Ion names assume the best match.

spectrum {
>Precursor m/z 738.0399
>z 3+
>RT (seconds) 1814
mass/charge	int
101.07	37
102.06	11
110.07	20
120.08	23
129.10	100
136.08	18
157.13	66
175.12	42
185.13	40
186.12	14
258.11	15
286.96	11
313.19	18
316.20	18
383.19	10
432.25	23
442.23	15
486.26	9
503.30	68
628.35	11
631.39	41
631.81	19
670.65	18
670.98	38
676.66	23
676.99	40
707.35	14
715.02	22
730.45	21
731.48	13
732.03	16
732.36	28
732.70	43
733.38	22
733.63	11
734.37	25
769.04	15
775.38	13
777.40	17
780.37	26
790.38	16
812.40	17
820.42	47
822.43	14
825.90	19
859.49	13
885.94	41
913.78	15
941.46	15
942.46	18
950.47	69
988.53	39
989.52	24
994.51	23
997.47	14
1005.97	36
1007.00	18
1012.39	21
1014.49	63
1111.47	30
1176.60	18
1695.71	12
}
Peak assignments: [(175.12, "y1 +R"), (432.25, "y4 +SGL"), (503.30, "y5 +A"), (631.39, "y6 +K"), (316.20, "y6^2"), (730.45, "y7 +V"), (859.49, "y8 +E"), (988.53, "y9 +E"), (733.38, "y13^2"), (820.42, "y15^2 +SS"), (885.94, "y16^2 +M"), (950.47, "y17^2 +E"), (1014.49, "y18^2 +Q"), (676.66, "y18^3"), (185.13, "b2 +AL"), (313.19, "b3 +Q"), (442.23, "b4 +E"), (1012.39, "b9"), (1111.47, "b10 +V"), (486.26, "y5-NH3"), (941.46, "y17-H2O^2"), (1005.97, "y18-NH3^2"), (157.13, "a2"), (732.03, "parent-H2O^3"), (732.36, "parent-NH3^3"), (258.11, "internal-QE"), (101.07, "immonium Q"), (102.06, "immonium E"), (676.99, "y18^3 isotope"), (732.70, "parent-NH3^3 isotope")]
Top hit: ALQEMSSDQVIEEVKASGLR + a sodium ion in place of a proton (+21.982 Da) (site open) (probable)
Observed mass: 2211.098 Da

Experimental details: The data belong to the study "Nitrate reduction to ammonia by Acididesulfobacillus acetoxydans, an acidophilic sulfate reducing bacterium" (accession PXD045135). Sampled organism(s): Acididesulfobacillus acetoxydans. Acididesulfobacillus acetoxydans, an acidophilic sulfate reducer, was grown with nitrate or sulfate as electron acceptor to find enzymes of dissimilatory nitrate reduction to ammonium. Comparative proteomics of four biological replicates per condition was performed. Experimental condition: strain: DSM 29876; material: cells; medium: anoxic basal medium with glycerol and yeast extract; time: mid-exponential phase; treatment: sulfate as electron acceptor (20 mM sulfate). The proteins were cleaved with trypsin. Instrument: Orbitrap Exploris 480; fragmentation: HCD.